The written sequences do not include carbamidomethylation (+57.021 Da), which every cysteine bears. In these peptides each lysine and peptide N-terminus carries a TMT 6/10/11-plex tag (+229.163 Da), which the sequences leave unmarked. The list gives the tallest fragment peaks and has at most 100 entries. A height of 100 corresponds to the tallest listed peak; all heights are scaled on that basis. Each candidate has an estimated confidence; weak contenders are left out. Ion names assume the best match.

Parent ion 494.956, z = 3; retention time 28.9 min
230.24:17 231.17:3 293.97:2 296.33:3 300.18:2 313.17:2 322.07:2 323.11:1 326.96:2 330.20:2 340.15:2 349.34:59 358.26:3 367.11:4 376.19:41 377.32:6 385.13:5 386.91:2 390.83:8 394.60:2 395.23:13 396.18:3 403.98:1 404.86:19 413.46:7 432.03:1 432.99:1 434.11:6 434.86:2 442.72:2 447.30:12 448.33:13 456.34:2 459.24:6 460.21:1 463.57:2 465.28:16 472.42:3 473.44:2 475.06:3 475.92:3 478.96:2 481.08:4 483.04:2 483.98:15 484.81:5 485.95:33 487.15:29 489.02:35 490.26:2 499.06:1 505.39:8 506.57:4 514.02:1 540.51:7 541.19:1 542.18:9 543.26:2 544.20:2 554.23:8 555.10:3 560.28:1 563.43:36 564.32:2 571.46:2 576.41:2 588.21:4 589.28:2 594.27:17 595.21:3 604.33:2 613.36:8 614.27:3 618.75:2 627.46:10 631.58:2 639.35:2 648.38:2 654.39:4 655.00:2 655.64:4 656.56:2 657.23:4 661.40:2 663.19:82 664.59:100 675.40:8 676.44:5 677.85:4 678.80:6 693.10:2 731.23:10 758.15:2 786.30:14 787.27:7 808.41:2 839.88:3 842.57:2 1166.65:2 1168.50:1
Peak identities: y1 at 376.19, y3 at 588.21, y4 at 675.40, y8²⁺ at 563.43, b4 at 657.23, b6²⁺ at 448.33, a1 at 330.20, a2 at 459.24, b5²⁺ or y5-H2O²⁺ at 404.86, y1 isotope at 377.32
Peptide call: QEGLESVLK plus a sodium ion in place of a proton (+21.982 Da), site not determined, probability 90%
Protein match: Junction plakoglobin (JUP, P14923) | Protein positions: 386-394 | Protein's organism: Homo sapiens | Neutral mass: 1481.846 Da

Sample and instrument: The sample was obtained from Homo sapiens. Protease used: trypsin. The peptide ions were fragmented by CID. Fragment tolerance: 0.5 m/z.